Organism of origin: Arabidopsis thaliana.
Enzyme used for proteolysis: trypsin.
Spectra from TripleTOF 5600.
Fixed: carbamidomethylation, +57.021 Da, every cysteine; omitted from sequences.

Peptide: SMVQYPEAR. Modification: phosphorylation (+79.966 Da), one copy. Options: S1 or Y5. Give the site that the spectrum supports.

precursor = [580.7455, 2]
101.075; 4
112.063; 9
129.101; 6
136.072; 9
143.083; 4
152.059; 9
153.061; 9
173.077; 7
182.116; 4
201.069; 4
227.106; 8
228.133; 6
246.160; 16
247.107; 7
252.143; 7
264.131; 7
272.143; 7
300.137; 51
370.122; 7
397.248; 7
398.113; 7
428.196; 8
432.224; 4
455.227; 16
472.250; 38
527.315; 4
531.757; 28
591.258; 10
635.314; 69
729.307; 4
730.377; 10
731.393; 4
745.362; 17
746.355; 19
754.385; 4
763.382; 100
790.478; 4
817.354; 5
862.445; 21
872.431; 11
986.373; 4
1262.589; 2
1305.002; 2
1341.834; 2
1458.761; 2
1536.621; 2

Site: S1. Peptide: S(ph)MVQYPEAR. The ions y5 at 635.314, y6 at 763.382 and y7 at 862.445 fit S1 and not Y5.

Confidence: high
Labelled peaks:
201.069	b2-H3PO4
227.106	internal PE
228.133	internal VQ
246.160	y2
300.137	b3-H3PO4
370.122	a3
398.113	b3
428.196	b4-H3PO4
455.227	y4-NH3
472.250	y4
531.757	parent-H3PO4^2
591.258	b5-H3PO4
635.314	y5
745.362	y6-H2O
746.355	y6-NH3
763.382	y6
817.354	b7-H3PO4
862.445	y7
986.373	b8